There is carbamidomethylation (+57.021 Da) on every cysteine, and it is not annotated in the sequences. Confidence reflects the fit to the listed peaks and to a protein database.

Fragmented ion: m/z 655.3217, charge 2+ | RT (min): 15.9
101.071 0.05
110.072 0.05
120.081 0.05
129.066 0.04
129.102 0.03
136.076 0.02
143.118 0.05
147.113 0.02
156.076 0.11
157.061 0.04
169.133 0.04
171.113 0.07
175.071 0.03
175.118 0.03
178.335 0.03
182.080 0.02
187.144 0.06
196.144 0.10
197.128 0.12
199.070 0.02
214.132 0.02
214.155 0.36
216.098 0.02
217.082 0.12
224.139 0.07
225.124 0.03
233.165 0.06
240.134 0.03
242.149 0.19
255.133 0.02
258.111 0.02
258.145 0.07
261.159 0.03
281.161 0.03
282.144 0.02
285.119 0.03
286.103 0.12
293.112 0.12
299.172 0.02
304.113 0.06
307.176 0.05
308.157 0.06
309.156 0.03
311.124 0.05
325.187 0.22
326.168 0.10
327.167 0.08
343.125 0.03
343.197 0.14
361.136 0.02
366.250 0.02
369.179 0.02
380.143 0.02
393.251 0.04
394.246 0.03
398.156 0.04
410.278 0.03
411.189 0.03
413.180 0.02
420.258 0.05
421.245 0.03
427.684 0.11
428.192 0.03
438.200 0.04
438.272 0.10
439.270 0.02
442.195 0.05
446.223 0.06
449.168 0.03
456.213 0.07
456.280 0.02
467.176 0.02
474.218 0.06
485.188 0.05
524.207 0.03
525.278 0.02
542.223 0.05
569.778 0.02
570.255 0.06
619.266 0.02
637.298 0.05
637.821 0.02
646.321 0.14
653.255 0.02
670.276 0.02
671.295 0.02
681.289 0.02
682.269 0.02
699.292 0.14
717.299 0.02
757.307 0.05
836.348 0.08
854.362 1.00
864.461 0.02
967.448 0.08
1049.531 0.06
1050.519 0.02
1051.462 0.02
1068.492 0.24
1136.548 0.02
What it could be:
1. QITIPSQEQEH | 99%
Monoisotopic mass: 1308.6310 Da; Matched intensity: 55%; Cleavages seen: 9 of 10; Source protein: Semenogelin-1 (SEMG1, P04279); Protein positions: 329-339; Taxon: Homo sapiens; Measured neutral mass: 1308.629 Da; Specificity: one end was not made by the enzyme
Fragment ions: 156.076 is y1; 285.119 is y2; 413.180 is y3; 542.223 is y4; 670.276 is y5; 757.307 is y6; 854.362 is y7; 427.684 is y7²⁺; 967.448 is y8; 1068.492 is y9; 242.149 is b2; 343.197 is b3; 456.280 is b4; 524.207 is y4-H2O; 653.255 is y5-NH3; 836.348 is y7-H2O; 1051.462 is y9-NH3; 224.139 is b2-H2O; 225.124 is b2-NH3; 325.187 is b3-H2O; 326.168 is b3-NH3; 438.272 is b4-H2O; 1136.548 is b10-H2O; 101.071 is a1; 214.155 is a2; 646.321 is prec-H2O²⁺; 216.098 is SQ internal; 442.195 is PSQE internal; 699.292 is PSQEQE internal; 110.072 is imm. H

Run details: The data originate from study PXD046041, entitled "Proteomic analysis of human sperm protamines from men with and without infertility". The sample material stems from Homo sapiens. The study assesses protamine isoforms and post-translational modifications in human sperm to find how they differ in infertile men with reduced sperm motility or low sperm count. Sperm from fertile normozoospermic men, infertile asthenozoospermic men and infertile oligoasthenoteratozoospermic men were analysed by top-down and bottom-up LC-MS. These bottom-up runs digest gel-isolated protamine bands with trypsin, chymotrypsin or elastase. The proteins had been digested by trypsin. Mass spectrometer used: Orbitrap Fusion Lumos.